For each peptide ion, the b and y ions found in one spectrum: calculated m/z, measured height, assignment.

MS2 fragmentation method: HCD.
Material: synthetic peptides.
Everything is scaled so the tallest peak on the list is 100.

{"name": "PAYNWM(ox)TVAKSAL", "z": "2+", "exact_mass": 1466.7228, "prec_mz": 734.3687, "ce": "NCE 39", "peaks": {"132.1019": [12, "y1"], "169.0972": [100, "b2"], "203.1390": [7, "y2"], "290.1711": [2, "y3"], "332.1605": [25, "b3"], "418.2660": [21, "y4"], "446.2034": [26, "b4"], "489.3031": [15, "y5"], "588.3715": [4, "y6"], "632.2827": [12, "b5"], "689.4192": [2, "y7"], "779.3181": [3, "b6"], "836.4546": [2, "y8"], "880.3658": [4, "b7"], "1022.5339": [1, "y9"]}}

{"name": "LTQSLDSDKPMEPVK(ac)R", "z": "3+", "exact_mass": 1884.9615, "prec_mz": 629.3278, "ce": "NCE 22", "peaks": {"215.1390": [23, "b2"], "271.1765": [7, "y4(2+)"], "343.1976": [6, "b3"], "430.2296": [6, "b4"], "449.7444": [15, "y7(2+)"], "513.7919": [4, "y8(2+)"], "541.3456": [19, "y4"], "543.3137": [8, "b5"], "571.3054": [6, "y9(2+)"], "614.8214": [15, "y10(2+)"], "658.3406": [4, "b6"], "670.3882": [5, "y5"], "672.3348": [74, "y11(2+)"], "673.3188": [9, "b12(2+)"], "728.8768": [34, "y12(2+)"], "772.3929": [95, "y13(2+)"], "801.4287": [1, "y6"], "836.4222": [100, "y14(2+)"], "860.3996": [1, "b8"], "886.9460": [28, "y15(2+)"], "898.4815": [9, "y7"], "988.4946": [4, "b9"]}}

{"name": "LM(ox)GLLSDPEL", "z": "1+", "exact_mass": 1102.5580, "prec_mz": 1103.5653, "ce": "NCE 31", "peaks": {"261.1267": [40, "b2"], "318.1482": [100, "b3"], "358.1973": [82, "y3"], "431.2323": [84, "b4"], "473.2242": [15, "y4"], "544.3163": [29, "b5"], "560.2562": [4, "y5"], "631.3484": [8, "b6"], "673.3403": [6, "y6"], "746.3753": [34, "b7"], "843.4458": [5, "y8"]}}

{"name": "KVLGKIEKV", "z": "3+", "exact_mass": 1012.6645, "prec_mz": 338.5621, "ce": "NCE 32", "peaks": {"118.0863": [33, "y1"], "228.1707": [11, "b2"], "246.1812": [100, "y2"], "308.7050": [6, "y5(2+)"], "337.2158": [22, "y6(2+)"], "341.2547": [11, "b3"], "375.2238": [67, "y3"], "393.7578": [33, "y7(2+)"], "398.2762": [28, "b4"], "443.2920": [6, "y8(2+)"], "488.3079": [39, "y4"], "526.3712": [11, "b5"], "616.4028": [11, "y5"], "673.4243": [83, "y6"], "768.4978": [6, "b7"], "786.5084": [50, "y7"]}}